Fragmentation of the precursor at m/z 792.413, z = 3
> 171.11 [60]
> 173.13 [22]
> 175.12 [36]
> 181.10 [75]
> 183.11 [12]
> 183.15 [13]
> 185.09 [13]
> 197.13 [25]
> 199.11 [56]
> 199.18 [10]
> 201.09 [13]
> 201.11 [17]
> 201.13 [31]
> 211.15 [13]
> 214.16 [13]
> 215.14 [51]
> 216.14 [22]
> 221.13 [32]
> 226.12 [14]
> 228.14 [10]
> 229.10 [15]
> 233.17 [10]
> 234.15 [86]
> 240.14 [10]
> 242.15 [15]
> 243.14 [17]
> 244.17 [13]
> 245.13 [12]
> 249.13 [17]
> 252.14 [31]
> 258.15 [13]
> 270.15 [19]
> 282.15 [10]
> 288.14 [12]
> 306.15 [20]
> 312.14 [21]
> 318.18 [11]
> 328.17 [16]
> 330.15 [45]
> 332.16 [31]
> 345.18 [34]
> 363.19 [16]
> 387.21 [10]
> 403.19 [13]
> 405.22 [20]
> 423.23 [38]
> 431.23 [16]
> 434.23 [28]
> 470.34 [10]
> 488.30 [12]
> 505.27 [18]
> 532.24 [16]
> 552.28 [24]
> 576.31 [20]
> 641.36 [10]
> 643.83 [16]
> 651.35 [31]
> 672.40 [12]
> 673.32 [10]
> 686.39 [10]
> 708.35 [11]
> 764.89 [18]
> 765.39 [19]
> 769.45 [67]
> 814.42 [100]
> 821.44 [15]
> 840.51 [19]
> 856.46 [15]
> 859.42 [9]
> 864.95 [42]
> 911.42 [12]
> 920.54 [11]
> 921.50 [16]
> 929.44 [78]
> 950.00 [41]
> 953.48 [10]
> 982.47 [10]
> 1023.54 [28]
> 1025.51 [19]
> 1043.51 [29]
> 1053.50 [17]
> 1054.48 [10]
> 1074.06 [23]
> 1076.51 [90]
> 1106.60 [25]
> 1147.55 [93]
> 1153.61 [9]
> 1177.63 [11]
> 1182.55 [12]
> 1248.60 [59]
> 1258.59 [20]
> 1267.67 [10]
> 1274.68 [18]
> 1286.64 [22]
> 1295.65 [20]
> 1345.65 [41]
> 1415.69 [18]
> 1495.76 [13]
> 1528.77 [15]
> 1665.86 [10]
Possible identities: {"MPTFGLSLLESRPSGPEAAAESK": 0.99}
PTMs: none; Calculated monoisotopic mass: 2374.1839 Da; Bond coverage: 16 of 22; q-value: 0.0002; Taxon: Rattus norvegicus; Precursor neutral mass: 2374.217 Da
Ion assignments: 234.15 is y2 | 363.19 is y3 | 434.23 is y4 | 505.27 is y5 | 576.31 is y6 | 859.42 is y9 | 1043.51 is y11 | 1286.64 is y13 | 643.83 is y13++ | 1415.69 is y14 | 708.35 is y14++ | 1528.77 is y15 | 764.89 is y15++ | 821.44 is y16++ | 864.95 is y17++ | 921.50 is y18++ | 950.00 is y19++ | 1023.54 is y20++ | 1074.06 is y21++ | 229.10 is b2 | 330.15 is b3 | 216.14 is y2-H2O | 345.18 is y3-H2O | 312.14 is b3-H2O | 201.11 is a2 | 240.14 is internal GLS-H2O | 258.15 is internal GLS | 288.14 is internal TFG-H2O | 306.15 is internal TFG | 318.18 is internal FGL | 405.22 is internal FGLS | 765.39 is y15++ iso1

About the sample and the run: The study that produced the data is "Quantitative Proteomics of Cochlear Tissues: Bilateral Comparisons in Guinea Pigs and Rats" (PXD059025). Species in the dataset: Rattus norvegicus and Cavia porcellus. Conditions of this sample: run type: fraction series; material: cochlea (whole tissue); health: healthy; extract: SDS-PAGE in-gel trypsin digest; fraction: gel slice 2. The proteins were cleaved with trypsin. Fragmentation by HCD; spectra measured on Q Exactive.